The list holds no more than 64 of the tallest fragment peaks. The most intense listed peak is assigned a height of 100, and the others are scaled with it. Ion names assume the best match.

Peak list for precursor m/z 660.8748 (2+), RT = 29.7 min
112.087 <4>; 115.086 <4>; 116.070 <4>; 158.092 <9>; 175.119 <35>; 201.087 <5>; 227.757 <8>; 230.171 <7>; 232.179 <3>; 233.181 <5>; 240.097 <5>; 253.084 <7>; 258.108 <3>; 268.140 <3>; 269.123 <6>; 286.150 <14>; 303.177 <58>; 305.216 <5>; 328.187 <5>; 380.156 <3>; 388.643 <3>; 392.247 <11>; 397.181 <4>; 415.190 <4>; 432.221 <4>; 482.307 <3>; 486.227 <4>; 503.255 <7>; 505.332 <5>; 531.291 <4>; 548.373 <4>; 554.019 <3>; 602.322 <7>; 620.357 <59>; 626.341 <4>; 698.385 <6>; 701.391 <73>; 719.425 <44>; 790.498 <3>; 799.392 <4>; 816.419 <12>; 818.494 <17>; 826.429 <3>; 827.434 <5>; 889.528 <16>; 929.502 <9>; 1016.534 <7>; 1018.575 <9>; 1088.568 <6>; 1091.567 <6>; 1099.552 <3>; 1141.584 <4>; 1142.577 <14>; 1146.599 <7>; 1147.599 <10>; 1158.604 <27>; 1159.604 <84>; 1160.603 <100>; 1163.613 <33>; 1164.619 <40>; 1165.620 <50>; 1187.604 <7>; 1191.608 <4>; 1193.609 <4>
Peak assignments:
175.119  y1 +R
303.177  y2 +Q
432.221  y3 +E
503.255  y4 +A
602.322  y5 +V
701.391  y6 +V
816.419  y7 +D
929.502  y8 +L
392.247  b1 +(+304.21)-S
505.332  b2 +L
620.357  b3 +D
719.425  b4 +V
818.494  b5 +V
889.528  b6 +A
1018.575  b7 +E
158.092  y1-NH3
286.150  y2-NH3
415.190  y3-NH3
486.227  y4-NH3
799.392  y7-NH3
790.498  a5
201.087  internal-AE
240.097  internal-EQ-H2O
258.108  internal-EQ
328.187  internal-LDV
112.087  imm. R-NH3
305.216  whole tag
Assignment: (+304.21)-SLDVVAEQR
Match confidence: 0.99
Mods: a TMTpro tag on the N-terminus; Formula: C50[13C]7H98N14[15N]2O19; Precursor error: -1.5 ppm; Explained intensity: 47%; Bond coverage: 8 of 8; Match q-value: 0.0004; Protein match: Transmembrane protein 185B (TMEM185B, Q9H7F4); Residues: 199-207

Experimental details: The specimen is from Homo sapiens. Cell lysis in 8 M urea/EPPS, reduction (TCEP), alkylation (iodoacetamide), chloroform-methanol precipitation, Lys-C/trypsin digestion, TMTpro/TMTproD labelling with bridge channel, pooling, Sep-Pak desalting; Orbitrap Exploris 480 / Eclipse LC-MS/MS. Recorded for this sample: material: cells. The proteins were cleaved with trypsin. Precursor fragmentation: HCD.